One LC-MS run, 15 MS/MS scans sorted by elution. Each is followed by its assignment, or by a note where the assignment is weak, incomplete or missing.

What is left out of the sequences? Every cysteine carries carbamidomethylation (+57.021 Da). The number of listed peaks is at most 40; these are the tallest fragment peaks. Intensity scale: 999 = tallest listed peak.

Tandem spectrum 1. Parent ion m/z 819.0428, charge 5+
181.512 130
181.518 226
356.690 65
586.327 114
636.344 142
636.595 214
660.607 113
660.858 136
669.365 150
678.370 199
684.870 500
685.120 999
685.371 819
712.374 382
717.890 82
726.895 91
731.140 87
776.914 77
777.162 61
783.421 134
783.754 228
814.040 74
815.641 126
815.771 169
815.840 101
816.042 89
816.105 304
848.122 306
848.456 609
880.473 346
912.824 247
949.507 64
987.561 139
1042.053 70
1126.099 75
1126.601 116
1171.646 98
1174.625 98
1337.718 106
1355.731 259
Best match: APEPKPKPAAPSPSPPPPPPAPPQRPQPEELAKPASPQGR (fairly confident, 90%)
Assignments:
* 848.456 = y(24)^3+i
* 712.374 = y(7)
* 880.473 = y(25)^3
* 848.122 = y(24)^3
* 816.105 = y(23)^3+i
* 1355.731 = b(14)
* 912.824 = y(26)^3
* 783.754 = y(22)^3+i
* 678.370 = b(14)^2
* 815.771 = y(23)^3
* 669.365 = b(14)-H2O^2
* 987.561 = b(10)
* 783.421 = y(22)^3
* 815.641 = parent-NH3^5
* 1126.601 = y(21)^2+i
* 586.327 = b(12)^2
* 1337.718 = b(14)-H2O
* 815.840 = parent-NH3^5+i
* 1174.625 = y(22)^2
* 1171.646 = b(12)
* 726.895 = b(15)^2
* 816.042 = parent-NH3^5+2i
* 717.890 = b(15)-H2O^2
* 1126.099 = y(21)^2
* 1042.053 = y(19)^2
* 356.690 = y(7)^2

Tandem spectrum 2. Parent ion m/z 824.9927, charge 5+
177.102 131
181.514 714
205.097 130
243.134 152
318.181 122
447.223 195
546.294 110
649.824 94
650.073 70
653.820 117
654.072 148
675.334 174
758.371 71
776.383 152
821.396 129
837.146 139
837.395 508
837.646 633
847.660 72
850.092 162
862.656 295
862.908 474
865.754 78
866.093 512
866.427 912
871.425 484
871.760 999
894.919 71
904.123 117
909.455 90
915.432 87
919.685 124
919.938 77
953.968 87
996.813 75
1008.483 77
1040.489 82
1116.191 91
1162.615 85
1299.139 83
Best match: GFLEVETPMMNMIPGGAAARPFVTHHNDLNM(ox)QLYM(ox)R (doubtful, 10%); GFLEVETPMM(ox)NM(ox)IPGGAAARPFVTHHNDLNMQLYMR (doubtful, 10%); GFLEVETPMMNM(ox)IPGGAAARPFVTHHNDLNM(ox)QLYMR (doubtful, 5%); GFLEVETPMM(ox)NMIPGGAAARPFVTHHNDLNM(ox)QLYMR (doubtful, 5%)
The doubt is over which residue is modified.
Assignments for the leading candidate:
* 447.223 = b(4)
* 675.334 = b(6)
* 776.383 = b(7)
* 177.102 = a(2)
* 205.097 = b(2)
* 821.396 = parent-H2O^5
* 318.181 = b(3)
* 546.294 = b(5)
* 758.371 = b(7)-H2O

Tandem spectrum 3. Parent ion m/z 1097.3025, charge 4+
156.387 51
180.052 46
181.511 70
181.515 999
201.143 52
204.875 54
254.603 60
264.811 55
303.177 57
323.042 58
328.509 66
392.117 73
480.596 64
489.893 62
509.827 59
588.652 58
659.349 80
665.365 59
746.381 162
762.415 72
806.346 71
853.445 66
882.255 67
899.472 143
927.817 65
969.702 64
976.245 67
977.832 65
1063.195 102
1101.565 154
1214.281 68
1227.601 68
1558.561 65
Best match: IRESYIHPQFNADVM(ox)KPLTIEALMDQEVQNLSGGELQR (doubtful, 35%); IRESYIHPQFNADVMKPLTIEALM(ox)DQEVQNLSGGELQR (doubtful, 25%)
The doubt is over which residue is modified.
Assignments for the leading candidate:
* 746.381 = y(7)
* 1101.565 = y(10)
* 899.472 = b(7)
* 659.349 = y(6)
* 762.415 = b(6)
* 1214.281 = b(31)^3
* 303.177 = y(2)

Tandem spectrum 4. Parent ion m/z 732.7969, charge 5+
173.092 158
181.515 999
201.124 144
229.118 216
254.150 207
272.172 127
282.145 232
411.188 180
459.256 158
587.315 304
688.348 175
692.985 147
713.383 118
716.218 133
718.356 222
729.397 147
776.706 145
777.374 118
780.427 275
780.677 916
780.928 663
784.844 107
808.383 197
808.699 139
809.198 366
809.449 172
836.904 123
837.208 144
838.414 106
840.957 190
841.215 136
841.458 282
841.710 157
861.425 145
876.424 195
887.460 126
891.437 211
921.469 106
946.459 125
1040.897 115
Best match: EAVELPLTHPELYEDIGIKPPKGVILYGEPGTGK (tentative, 60%)
Assignments:
* 587.315 = y(12)-NH3^2
* 282.145 = b(3)-H2O
* 808.383 = y(8)
* 411.188 = b(4)-H2O
* 173.092 = a(2)
* 459.256 = y(5)
* 729.397 = parent-NH3^5
* 921.469 = y(9)

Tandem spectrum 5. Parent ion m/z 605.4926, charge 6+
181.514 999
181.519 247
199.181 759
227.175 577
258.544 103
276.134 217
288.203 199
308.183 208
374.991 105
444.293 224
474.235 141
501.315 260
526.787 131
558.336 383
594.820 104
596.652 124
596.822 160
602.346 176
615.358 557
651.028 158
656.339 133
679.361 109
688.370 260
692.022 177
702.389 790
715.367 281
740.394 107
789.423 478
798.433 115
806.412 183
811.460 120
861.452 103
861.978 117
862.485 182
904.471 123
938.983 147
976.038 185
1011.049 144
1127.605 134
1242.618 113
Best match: LLILDNPHKFPVSFTVESTNPTFQISSGGGGVIR (fairly confident, 90%)
Assignments:
* 702.389 = y(8)
* 199.181 = a(2)
* 227.175 = b(2)
* 615.358 = y(7)
* 789.423 = y(9)
* 558.336 = y(6)
* 688.370 = y(14)^2
* 501.315 = y(5)
* 444.293 = y(4)
* 276.134 = internal-FQ
* 308.183 = y(7)^2
* 288.203 = y(2)
* 976.038 = b(17)^2
* 862.485 = b(15)^2+i
* 651.028 = b(17)^3
* 1011.049 = b(18)-NH3^2
* 474.235 = internal-PTFQ
* 811.460 = b(14)^2
* 861.978 = b(15)^2
* 679.361 = y(14)-H2O^2

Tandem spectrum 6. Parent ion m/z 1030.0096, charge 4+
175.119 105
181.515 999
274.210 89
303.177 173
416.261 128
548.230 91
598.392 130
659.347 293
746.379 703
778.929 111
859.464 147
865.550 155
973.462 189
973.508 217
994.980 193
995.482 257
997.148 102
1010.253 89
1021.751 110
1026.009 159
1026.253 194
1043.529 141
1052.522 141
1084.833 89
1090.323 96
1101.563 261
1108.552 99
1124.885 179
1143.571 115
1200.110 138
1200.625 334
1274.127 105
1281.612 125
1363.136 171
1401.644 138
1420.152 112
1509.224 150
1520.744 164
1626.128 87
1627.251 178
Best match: ESYIHPQFNADVMKPLTIEALM(ox)DQEVQNLSGGELQR (tentative, 55%); ESYIHPQFNADVM(ox)KPLTIEALMDQEVQNLSGGELQR (doubtful, 35%)
The doubt is over which residue is modified.
Assignments for the leading candidate:
* 746.379 = y(7)
* 1200.625 = y(11)
* 659.347 = y(6)
* 1101.563 = y(10)
* 973.508 = y(9)
* 303.177 = y(2)
* 859.464 = y(8)
* 1401.644 = b(12)
* 416.261 = y(3)
* 175.119 = y(1)

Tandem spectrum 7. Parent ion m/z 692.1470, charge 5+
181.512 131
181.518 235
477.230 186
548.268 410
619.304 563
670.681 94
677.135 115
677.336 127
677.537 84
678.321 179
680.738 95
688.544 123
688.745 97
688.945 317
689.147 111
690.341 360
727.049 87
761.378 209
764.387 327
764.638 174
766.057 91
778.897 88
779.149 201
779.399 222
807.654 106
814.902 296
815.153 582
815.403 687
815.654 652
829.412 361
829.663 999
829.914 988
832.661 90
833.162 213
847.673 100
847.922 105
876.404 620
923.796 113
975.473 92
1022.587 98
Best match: none found

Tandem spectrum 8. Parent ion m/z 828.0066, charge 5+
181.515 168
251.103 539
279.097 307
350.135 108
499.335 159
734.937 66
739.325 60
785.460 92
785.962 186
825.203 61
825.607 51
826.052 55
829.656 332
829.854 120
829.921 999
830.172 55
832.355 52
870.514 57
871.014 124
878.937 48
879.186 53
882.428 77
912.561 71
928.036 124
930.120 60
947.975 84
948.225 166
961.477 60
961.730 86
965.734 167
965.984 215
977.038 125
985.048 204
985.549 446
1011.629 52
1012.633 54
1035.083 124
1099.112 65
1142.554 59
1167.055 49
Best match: DYAGSDPARPADFFEDADQVDNGLTCLAIVGIKDPVRK (tentative, 60%)
Assignments:
* 251.103 = a(2)
* 985.549 = y(18)^2+i
* 279.097 = b(2)
* 985.048 = y(18)^2
* 499.335 = y(4)
* 350.135 = b(3)
* 785.460 = y(14)^2
* 912.561 = y(8)
* 734.937 = y(13)^2
* 870.514 = y(16)^2
* 1012.633 = y(9)+i
* 1011.629 = y(9)

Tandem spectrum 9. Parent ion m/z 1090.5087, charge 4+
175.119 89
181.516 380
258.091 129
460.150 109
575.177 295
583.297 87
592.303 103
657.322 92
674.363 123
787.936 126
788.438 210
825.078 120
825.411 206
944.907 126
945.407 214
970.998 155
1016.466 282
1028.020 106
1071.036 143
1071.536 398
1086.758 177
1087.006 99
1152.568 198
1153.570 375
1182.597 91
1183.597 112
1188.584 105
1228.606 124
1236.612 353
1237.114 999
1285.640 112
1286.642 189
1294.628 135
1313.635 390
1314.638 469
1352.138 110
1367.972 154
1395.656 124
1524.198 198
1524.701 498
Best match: YPSAVRPFYTMPCSDDPAYSNSYDVFIRGEEIISGAQR (tentative, 60%)
Assignments:
* 1237.114 = y(22)^2+i
* 1314.638 = b(11)+i
* 1313.635 = b(11)
* 1236.612 = y(22)^2
* 575.177 = internal-PCSDD
* 788.438 = y(14)^2+i
* 1152.568 = y(20)^2
* 1071.036 = y(19)^2
* 787.936 = y(14)^2
* 674.363 = b(6)
* 1285.640 = a(11)
* 1183.597 = b(10)+i
* 460.150 = internal-PCSD
* 657.322 = b(11)^2
* 1182.597 = b(10)
* 175.119 = y(1)

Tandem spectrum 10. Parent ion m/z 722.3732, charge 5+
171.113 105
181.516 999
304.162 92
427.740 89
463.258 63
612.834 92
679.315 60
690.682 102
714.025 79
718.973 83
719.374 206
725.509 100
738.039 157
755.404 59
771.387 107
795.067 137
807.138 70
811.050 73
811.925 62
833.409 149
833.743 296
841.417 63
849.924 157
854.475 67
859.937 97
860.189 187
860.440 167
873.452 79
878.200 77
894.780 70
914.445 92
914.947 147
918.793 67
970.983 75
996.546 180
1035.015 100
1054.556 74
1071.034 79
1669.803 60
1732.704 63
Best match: RLADEVAAVAAEAAEGQQQQQQQRGGGLLAALM(ox)GR (tentative, 60%)
Assignments:
* 996.546 = b(10)
* 718.973 = parent-NH3^5
* 463.258 = b(9)^2
* 755.404 = b(7)

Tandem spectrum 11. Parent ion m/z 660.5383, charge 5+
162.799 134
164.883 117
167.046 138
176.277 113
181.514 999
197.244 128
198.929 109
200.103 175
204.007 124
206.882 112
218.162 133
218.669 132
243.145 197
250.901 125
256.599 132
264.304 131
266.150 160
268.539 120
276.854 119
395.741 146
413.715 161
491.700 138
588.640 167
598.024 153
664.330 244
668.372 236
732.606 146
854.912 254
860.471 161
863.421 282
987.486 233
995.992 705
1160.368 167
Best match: GAAAAAAAAVAAAAVEAPPAPPEDSPGWDAVSEVLK (tentative, 60%)
Assignments:
* 995.992 = y(19)^2
* 863.421 = y(16)^2
* 854.912 = y(16)-NH3^2
* 987.486 = y(19)-NH3^2
* 200.103 = b(3)
* 860.471 = y(8)
* 266.150 = internal-APP

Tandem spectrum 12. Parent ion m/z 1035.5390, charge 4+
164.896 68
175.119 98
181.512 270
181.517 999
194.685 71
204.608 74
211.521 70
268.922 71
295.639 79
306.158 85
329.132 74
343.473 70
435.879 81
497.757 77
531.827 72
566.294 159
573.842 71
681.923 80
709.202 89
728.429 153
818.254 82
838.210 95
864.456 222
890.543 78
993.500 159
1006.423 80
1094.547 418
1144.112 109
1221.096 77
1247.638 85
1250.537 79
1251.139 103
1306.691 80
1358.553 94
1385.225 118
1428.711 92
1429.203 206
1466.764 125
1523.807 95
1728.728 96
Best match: KGSITQLPILTMPNDDITHPIPDLTGYITEGQIYIDR (fairly confident, 90%)
Assignments:
* 1094.547 = y(9)
* 864.456 = y(7)
* 1429.203 = y(25)^2+i
* 993.500 = y(8)
* 566.294 = y(4)
* 728.429 = b(7)
* 1466.764 = b(27)^2
* 1385.225 = b(26)^2
* 175.119 = y(1)
* 1428.711 = y(25)^2

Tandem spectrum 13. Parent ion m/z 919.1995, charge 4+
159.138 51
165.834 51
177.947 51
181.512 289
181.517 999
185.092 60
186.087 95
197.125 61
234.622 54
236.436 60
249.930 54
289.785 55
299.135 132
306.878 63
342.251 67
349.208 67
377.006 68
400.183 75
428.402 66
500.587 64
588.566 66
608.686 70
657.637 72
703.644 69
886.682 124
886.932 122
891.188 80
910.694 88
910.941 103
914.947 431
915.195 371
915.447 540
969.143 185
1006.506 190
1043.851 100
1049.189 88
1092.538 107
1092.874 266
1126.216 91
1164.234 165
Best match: (ac)-AANTEQLTEEQIAEFKEAFALFDKDGDGTITTK (tentative, 60%)
Assignments:
* 915.447 = y(17)^2+i
* 914.947 = y(17)^2
* 1006.506 = y(27)^3
* 299.135 = b(3)
* 1049.189 = y(28)^3
* 400.183 = b(4)
* 349.208 = y(3)
* 185.092 = b(2)

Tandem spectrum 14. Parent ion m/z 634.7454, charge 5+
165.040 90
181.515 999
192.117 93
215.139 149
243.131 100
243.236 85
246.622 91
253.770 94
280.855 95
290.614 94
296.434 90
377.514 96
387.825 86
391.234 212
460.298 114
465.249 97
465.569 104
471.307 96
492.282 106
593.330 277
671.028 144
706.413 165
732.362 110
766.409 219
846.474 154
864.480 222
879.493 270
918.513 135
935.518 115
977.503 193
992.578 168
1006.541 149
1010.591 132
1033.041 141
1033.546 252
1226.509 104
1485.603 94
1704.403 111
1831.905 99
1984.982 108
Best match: EIADKVGALLMVDMAHISGLVAAGTLTTPFK (fairly confident, 90%)
Assignments:
* 593.330 = y(5)
* 879.493 = b(9)-H2O
* 1033.546 = b(20)^2+i
* 864.480 = y(8)
* 766.409 = b(8)-H2O
* 391.234 = y(3)
* 992.578 = b(10)-H2O
* 706.413 = y(6)
* 846.474 = y(8)-H2O
* 215.139 = a(2)
* 1033.041 = b(20)^2
* 1010.591 = b(10)
* 935.518 = y(9)
* 492.282 = y(4)
* 243.131 = b(2)

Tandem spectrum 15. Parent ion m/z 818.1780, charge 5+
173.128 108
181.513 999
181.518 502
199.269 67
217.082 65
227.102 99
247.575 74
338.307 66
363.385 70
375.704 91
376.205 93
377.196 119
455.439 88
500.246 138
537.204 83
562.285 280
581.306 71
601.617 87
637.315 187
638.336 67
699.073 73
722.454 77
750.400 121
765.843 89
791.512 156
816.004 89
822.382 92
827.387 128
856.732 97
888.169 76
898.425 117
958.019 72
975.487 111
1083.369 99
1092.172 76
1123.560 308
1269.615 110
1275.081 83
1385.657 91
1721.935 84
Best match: SLGQNPTEAELQDM(ox)ISEVDADGNGTIDFPEFLM(ox)LMAR (tentative, 55%)
Assignments:
* 1123.560 = y(9)
* 562.285 = y(9)^2
* 637.315 = y(5)
* 500.246 = b(5)
* 827.387 = b(8)
* 750.400 = y(6)
* 377.196 = y(3)
* 898.425 = b(9)
* 173.128 = a(2)
* 1385.657 = y(11)
* 375.704 = y(6)^2

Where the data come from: The sample originates from Chlamydomonas reinhardtii. Deciliated cilia cross-linked in situ with 1 mM DSSO, acetone precipitated, reduced, alkylated, digested with trypsin/LysC, C18 desalted, fractionated by Superdex 30 size exclusion chromatography; Orbitrap Eclipse LC-MS with FAIMS at several compensation voltages. Recorded for this sample: strain: CC-4422 (dhc1b-3, mt+); genotype: dhc1b-3 temperature-sensitive dynein-2 heavy chain mutant; material: cilia; treatment: 34 °C for 10 hours, in situ DSSO cross-linking; medium: Tris-acetate-phosphate (TAP); extract: DSSO cross-linked peptides, size exclusion chromatography fraction; fraction: SEC B2. For digestion, trypsin was used. MS instrument: Orbitrap Eclipse.